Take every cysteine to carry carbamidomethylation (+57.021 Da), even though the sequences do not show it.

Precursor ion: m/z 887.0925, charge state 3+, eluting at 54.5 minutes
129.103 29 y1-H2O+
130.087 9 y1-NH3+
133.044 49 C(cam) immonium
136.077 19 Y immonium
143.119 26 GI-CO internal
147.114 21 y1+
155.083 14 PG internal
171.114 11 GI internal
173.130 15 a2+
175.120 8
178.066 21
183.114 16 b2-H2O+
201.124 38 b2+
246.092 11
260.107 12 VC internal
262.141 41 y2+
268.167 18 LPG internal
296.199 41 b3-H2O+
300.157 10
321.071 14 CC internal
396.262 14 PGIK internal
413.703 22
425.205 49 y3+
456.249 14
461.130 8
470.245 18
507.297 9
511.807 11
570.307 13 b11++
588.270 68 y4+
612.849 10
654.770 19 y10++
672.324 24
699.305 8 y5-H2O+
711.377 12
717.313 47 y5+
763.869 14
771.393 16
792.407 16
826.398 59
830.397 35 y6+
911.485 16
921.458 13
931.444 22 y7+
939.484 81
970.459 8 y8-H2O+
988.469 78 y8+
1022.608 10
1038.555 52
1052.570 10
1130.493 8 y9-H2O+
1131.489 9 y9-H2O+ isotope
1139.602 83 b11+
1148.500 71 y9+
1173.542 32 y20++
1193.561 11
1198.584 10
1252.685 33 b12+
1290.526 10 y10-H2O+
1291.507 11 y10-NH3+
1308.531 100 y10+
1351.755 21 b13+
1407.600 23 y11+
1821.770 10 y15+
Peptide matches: {"LSLPGIKEGEDIVCCGTLEYYDK": "secure, 99%"}
PTMs: only the fixed ones | Calculated mass: 2658.2557 Da | Mass error: -0.0 ppm | Matched intensity: 70% | From protein: Eukaryotic translation initiation factor 3 subunit D (LOC113492047, A0A7E5VA16) | Organism: Trichoplusia ni | Precursor neutral mass: 2658.256 Da | Order not fixed by the main ion series: L1-S2, P4-E8, G9-D11

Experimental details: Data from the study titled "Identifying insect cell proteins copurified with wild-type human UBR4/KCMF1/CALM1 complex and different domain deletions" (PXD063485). organism=Trichoplusia ni. Enzyme used for proteolysis: trypsin. Instrument: Orbitrap Exploris 480, HCD.